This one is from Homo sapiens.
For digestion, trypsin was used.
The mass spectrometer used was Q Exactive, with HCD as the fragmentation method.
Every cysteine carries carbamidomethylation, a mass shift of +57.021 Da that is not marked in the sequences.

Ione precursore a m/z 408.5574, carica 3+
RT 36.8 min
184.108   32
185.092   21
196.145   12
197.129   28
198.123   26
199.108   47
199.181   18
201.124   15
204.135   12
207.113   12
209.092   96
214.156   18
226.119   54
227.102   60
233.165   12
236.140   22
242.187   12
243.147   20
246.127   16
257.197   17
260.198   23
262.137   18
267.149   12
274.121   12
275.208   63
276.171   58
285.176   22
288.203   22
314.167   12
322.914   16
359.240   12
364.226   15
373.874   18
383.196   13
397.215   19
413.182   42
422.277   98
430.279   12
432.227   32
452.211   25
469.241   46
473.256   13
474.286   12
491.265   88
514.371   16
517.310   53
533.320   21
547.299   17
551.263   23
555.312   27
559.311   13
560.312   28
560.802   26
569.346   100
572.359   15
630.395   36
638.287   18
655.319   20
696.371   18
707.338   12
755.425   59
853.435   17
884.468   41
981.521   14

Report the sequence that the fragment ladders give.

Precursor m/z = 408.5574, charge = 3+, neutral mass = 1222.650 Da.

y series, read from the C-terminus, beginning at water plus a proton (19.018):
y2 275.208: +256.190 = possibly K + K
y3 422.277: +147.069 = F
y4 569.346: +147.069 = F
y5 755.425: +186.079 = W
y6 884.468: +129.043 = E
y7 981.521: +97.053 = P
What is left from the last y ion to MH+: 242.14 = a mass that would fit E + L/I, or K + N

Reading from the N-terminal end, the b series starts at a proton (1.007):
b2 243.147: +242.140 = a mass that would fit E + L/I, or K + N
b4 469.241: +226.094 = a mass that would fit E + P
b5 655.319: +186.078 = W

These steps get as far as [242.140]PEWFF[256.190], leaving the gaps open.

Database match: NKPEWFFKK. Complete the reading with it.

Gap 242.140 -> NK (242.138)
Gap 256.190 -> KK (256.190)
Its calculated mass is 1222.650 Da, and the precursor gives 1222.650.

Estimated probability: 0.99
Annotation: 226.119 [b2-NH3]; 243.147 [b2]; 257.197 [y2-H2O]; 275.208 [y2]; 285.176 [y4(2+)]; 413.182 [int. PEW]; 422.277 [y3]; 452.211 [b4-NH3]; 469.241 [b4]; 491.265 [y7(2+)]; 555.312 [y8(2+)]; 569.346 [y4]; 655.319 [b5]; 755.425 [y5]; 884.468 [y6]; 981.521 [y7]